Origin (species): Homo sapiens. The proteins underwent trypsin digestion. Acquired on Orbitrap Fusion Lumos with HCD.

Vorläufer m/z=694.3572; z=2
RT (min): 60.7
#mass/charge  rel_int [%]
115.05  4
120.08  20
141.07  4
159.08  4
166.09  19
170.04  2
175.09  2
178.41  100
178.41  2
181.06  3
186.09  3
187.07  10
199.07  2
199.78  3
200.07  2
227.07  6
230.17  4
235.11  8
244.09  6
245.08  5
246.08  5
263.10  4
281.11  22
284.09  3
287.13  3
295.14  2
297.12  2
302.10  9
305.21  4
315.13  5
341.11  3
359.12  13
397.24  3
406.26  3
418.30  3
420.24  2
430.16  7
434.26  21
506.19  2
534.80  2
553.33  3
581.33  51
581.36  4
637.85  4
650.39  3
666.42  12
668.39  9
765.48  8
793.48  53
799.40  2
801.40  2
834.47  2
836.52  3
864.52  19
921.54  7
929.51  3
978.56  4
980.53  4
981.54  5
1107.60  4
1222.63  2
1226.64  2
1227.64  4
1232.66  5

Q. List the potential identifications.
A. [TMTpro]-EFLVAGGEDF (confidence 99%)

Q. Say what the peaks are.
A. y1 at 166.09, y2 at 281.11, b1 at 434.26, b2 at 581.33, b4 at 793.48, b5 at 864.52, b6 at 921.54, b7 at 978.56, b8 at 1107.60, b9 at 1222.63, y2-H2O at 263.10, y5-H2O at 506.19, a1 at 406.26, a2 at 553.33, a3 at 666.42, a4 at 765.48, a5 at 836.52, int. GG at 115.05, int. GE-CO at 159.08, int. AGG at 186.09, int. GE at 187.07, int. ED-H2O at 227.07, int. GGE at 244.09, int. ED at 245.08, int. GED-H2O at 284.09, int. GED at 302.10, int. AGGE at 315.13, int. GGED at 359.12, immonium F at 120.08, cleaved tag at 305.21

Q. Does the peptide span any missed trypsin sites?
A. Missed cleavages: none.

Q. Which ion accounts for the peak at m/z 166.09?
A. That's y1 at m/z 166.09, in other words the last residue (F), charge 1+.

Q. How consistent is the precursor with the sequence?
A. Since the calculated m/z is 694.3569, the error works out to +0.5 ppm.